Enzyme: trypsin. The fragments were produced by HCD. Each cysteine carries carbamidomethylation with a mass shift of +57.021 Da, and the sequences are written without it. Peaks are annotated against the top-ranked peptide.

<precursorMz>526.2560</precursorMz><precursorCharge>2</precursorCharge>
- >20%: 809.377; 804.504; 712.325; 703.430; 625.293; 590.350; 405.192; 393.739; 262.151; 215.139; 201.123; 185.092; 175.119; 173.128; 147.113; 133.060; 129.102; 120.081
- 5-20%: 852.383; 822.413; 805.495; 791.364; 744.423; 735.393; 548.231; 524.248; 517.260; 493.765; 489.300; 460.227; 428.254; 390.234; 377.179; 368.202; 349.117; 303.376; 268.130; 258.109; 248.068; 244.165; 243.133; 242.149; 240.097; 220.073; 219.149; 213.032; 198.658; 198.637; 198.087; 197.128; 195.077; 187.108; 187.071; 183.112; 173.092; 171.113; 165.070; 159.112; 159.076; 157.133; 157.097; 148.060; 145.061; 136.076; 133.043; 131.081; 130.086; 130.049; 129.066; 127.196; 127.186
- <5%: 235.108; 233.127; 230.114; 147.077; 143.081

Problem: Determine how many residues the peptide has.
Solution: Length: 9 residues.

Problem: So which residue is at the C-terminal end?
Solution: Arginine [R].

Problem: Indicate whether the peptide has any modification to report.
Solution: No.

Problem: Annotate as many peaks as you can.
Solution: 175.12 is y1 +R | 262.15 is y2 +S | 377.18 is y3 +D | 524.25 is y4 +F | 625.29 is y5 +T | 712.33 is y6 +S | 809.38 is y7 +P | 405.19 is y7^2 | 243.13 is b2 +EI | 791.36 is y7-18 | 215.14 is a2 | 157.10 is PS-28 internal | 185.09 is PS internal | 548.23 is PSTFD internal | 120.08 is imm(F)

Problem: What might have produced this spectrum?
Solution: EIPSTFDSR (0.99)

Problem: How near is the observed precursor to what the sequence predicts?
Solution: The error is -0.7 ppm relative to the theoretical m/z of 526.2564.

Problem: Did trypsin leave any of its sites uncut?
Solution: None present.

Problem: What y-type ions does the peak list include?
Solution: y1, y2, y3, y4, y5, y6 and y7.